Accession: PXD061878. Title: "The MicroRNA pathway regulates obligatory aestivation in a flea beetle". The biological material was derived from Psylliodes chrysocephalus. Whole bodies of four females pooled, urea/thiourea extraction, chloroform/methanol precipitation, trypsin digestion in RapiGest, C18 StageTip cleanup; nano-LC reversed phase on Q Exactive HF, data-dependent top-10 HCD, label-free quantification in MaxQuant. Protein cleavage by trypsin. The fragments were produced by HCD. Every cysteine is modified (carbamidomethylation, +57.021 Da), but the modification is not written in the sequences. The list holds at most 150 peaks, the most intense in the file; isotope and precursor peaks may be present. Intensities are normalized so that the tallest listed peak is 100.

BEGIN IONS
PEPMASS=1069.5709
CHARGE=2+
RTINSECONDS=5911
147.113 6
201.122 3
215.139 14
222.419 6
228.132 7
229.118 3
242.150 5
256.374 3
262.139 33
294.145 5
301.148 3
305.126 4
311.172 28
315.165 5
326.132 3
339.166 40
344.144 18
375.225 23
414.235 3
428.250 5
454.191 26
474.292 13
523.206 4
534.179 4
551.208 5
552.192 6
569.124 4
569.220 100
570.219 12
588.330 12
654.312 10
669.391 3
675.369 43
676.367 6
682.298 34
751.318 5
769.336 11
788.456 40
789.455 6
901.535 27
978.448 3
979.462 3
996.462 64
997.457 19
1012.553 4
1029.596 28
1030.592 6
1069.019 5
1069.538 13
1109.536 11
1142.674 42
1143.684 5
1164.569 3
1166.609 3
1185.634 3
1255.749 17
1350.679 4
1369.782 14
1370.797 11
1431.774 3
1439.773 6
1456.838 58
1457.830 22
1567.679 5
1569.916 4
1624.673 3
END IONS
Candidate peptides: {"[Gln->pyro-Glu]-QNIDDISNLLQILSNVIDK": 0.99}
PTMs: cyclisation to pyroglutamate on the N-terminus | Molecular formula: C93H156N24O33 | Precursor error: +0.3 ppm | Intensity explained: 89% | Bond coverage: 16 of 18 | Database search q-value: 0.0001 | Protein's organism: Psylliodes chrysocephalus
Peak labels: 569.22 (b5+) | 996.46 (b9+) | 1456.84 (y13+) | 675.37 (y6+) | 1142.67 (y10+) | 339.17 (b3+) | 788.46 (y7+) | 682.30 (b6+) | 262.14 (y2+) | 311.17 (a3+) | 1029.60 (y9+) | 901.54 (y8+) | 454.19 (b4+) | 375.23 (y3+) | 1457.83 (y13+ isotope) | 997.46 (b9+ isotope) | 344.14 (internal IDD) | 1255.75 (y11+) | 1369.78 (y12+) | 474.29 (y4+) | 588.33 (y5+) | 570.22 (b5+ isotope) | 769.34 (b7+) | 1109.54 (b10+) | 654.31 (a6+) | 228.13 (internal NI) | 789.46 (y7+ isotope) | 147.11 (y1+) | 676.37 (y6+ isotope) | 1030.59 (y9+ isotope) | 552.19 (b5-NH3+) | 1143.68 (y10+ isotope) | 242.15 (internal LQ) | 315.17 (internal ISN) | 551.21 (b5-H2O+) | 751.32 (b7-H2O+) | 428.25 (internal ISNL) | 1012.55 (y9-NH3+) | 1569.92 (y14+) | 1350.68 (b12+) | 414.24 (internal LSNV) | 301.15 (internal SNV) | 978.45 (b9-H2O+) | 229.12 (internal ID) | 201.12 (internal IS)